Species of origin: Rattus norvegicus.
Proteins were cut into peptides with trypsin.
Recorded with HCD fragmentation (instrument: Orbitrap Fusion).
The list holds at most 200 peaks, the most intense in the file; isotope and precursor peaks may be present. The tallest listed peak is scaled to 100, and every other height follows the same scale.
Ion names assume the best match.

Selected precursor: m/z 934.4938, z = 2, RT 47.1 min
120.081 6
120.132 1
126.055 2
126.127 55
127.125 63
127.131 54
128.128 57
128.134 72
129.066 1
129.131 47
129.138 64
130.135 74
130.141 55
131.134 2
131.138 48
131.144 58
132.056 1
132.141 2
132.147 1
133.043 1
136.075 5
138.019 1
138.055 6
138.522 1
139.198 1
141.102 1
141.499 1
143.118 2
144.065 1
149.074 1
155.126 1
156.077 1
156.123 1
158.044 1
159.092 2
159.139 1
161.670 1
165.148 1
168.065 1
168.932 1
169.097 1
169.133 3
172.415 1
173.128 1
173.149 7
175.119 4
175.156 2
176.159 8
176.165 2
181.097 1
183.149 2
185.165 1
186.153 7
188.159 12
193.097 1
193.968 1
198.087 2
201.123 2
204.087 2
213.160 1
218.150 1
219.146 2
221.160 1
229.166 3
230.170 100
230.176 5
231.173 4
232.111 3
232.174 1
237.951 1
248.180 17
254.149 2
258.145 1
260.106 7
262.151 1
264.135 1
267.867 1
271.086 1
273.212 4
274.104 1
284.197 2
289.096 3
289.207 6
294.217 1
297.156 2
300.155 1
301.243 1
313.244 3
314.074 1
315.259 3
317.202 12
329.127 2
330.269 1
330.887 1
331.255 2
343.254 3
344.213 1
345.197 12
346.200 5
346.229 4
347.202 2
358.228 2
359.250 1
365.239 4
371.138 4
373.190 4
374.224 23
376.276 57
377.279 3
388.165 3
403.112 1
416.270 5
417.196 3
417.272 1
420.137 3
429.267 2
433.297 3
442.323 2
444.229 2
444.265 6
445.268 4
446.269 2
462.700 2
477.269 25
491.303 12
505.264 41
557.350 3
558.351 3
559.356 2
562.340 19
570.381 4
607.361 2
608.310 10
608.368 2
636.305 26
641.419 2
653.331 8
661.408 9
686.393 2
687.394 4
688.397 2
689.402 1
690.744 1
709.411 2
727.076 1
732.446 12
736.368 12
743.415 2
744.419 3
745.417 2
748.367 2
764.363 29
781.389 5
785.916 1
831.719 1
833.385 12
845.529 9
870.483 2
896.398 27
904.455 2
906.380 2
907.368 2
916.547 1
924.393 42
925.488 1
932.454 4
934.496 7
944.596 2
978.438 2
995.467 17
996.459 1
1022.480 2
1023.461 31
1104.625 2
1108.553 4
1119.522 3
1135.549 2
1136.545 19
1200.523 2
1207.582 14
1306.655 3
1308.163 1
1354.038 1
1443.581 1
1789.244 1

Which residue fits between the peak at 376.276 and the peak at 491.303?
gap=115.027; residue=aspartate (D); residue mass=115.027

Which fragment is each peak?
- 376.276: y1
- 491.303: y2
- 562.340: y3
- 661.408: y4
- 732.446: y5
- 845.529: y6
- 944.596: y7
- 1104.625: y8
- 317.202: b1
- 374.224: b2
- 505.264: b3
- 636.305: b4
- 764.363: b5
- 924.393: b6
- 1023.461: b7
- 1136.545: b8
- 1207.582: b9
- 1306.655: b10
- 359.250: y1-NH3
- 906.380: b6-H2O
- 907.368: b6-NH3
- 1119.522: b8-NH3
- 289.207: a1
- 346.229: a2
- 477.269: a3
- 608.310: a4
- 736.368: a5
- 896.398: a6
- 995.467: a7
- 1108.553: a8
- 925.488: p-H2O++
- 934.496: p++
- 185.165: int. VI-CO
- 213.160: int. VI
- 232.111: int. MQ-CO
- 260.106: int. MQ
- 284.197: int. VIA
- 289.096: int. QC[+57.0215]
- 373.190: int. C[+57.0215]VI
- 388.165: int. QC[+57.0215]V
- 420.137: int. MQC[+57.0215]
- 444.229: int. C[+57.0215]VIA
- 133.043: immonium C(cam)
- 230.170: cleaved tag
- 126.127: reporter
- 127.125: reporter
- 127.131: reporter
- 128.128: reporter
- 128.134: reporter
- 129.131: reporter
- 129.138: reporter
- 130.135: reporter
- 130.141: reporter
- 131.134: reporter
- 131.138: reporter
- 131.144: reporter
- 132.141: reporter M+1
- 132.147: reporter M+1
- 231.173: cleaved tag M+1
- 377.279: y1 M+1

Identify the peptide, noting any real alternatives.
[+229.1629]-SGMMQC[+57.0215]VIAVADK[+229.1629]
P(correct): 99%

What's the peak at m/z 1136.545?
That peak, m/z 1136.545, is b8: the first 8 residues (SGMMQCVI), charge 1+.

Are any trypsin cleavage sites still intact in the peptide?
No, none.

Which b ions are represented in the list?
b1, b2, b3, b4, b5, b6, b7, b8, b9 and b10.

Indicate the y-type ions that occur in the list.
y1, y2, y3, y4, y5, y6, y7 and y8.